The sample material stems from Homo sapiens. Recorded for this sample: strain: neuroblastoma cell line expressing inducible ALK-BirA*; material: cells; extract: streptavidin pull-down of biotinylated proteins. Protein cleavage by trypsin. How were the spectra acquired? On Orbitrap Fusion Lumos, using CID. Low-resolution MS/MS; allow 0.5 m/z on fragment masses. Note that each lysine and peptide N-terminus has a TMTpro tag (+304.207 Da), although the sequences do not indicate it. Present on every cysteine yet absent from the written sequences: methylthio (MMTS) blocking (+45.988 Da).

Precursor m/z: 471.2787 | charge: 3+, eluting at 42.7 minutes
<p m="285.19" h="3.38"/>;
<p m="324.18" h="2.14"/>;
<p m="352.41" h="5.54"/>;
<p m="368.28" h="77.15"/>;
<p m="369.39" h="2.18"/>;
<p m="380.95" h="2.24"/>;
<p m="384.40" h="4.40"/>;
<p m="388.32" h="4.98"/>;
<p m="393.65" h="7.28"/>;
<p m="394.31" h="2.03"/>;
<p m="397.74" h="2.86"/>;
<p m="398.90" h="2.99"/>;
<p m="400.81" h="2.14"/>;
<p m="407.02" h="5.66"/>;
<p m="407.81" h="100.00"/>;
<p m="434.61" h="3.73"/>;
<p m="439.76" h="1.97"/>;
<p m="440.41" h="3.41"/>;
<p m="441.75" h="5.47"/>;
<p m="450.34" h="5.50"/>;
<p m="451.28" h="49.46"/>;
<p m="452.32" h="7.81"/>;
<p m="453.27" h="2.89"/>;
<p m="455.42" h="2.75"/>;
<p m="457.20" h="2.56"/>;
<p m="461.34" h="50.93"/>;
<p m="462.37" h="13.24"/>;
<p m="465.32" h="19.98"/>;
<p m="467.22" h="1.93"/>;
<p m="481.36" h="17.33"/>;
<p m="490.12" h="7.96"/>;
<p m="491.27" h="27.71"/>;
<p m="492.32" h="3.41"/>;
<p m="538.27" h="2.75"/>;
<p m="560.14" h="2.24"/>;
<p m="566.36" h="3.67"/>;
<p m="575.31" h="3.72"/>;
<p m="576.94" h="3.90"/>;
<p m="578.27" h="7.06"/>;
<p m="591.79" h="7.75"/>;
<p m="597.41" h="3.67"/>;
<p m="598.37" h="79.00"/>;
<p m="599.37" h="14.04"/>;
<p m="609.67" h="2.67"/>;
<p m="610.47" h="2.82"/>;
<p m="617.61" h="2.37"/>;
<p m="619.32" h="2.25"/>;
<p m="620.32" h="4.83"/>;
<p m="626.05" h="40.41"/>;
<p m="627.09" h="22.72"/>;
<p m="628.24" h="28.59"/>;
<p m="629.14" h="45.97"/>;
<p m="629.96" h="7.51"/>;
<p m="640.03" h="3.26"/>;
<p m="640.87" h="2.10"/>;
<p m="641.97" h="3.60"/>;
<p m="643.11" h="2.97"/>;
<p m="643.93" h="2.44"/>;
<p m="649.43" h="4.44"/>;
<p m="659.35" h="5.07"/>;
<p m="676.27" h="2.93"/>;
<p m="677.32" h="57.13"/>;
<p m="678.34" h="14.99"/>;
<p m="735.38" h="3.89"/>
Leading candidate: ADSVHFK (confidence 95%)
Share of listed intensity explained: 63% | Bond coverage: 5 of 6 | From protein: Melatonin-related receptor (GPR50, Q13585) | Protein positions: 448-454 | Residues the ladder does not order: A1-D2
Interpreted peaks: b5²⁺ at 407.81, y2 at 598.37, y3²⁺ at 368.28, b4 at 677.32, y5²⁺ at 461.34, y1 at 451.28, b2 at 491.27, precursor-H2O³⁺ at 465.32, b6²⁺ at 481.36, b4 iso1 at 678.34, y2 iso1 at 599.37, y1 iso1 at 452.32, b3 at 578.27, y3 at 735.38, b2 iso1 at 492.32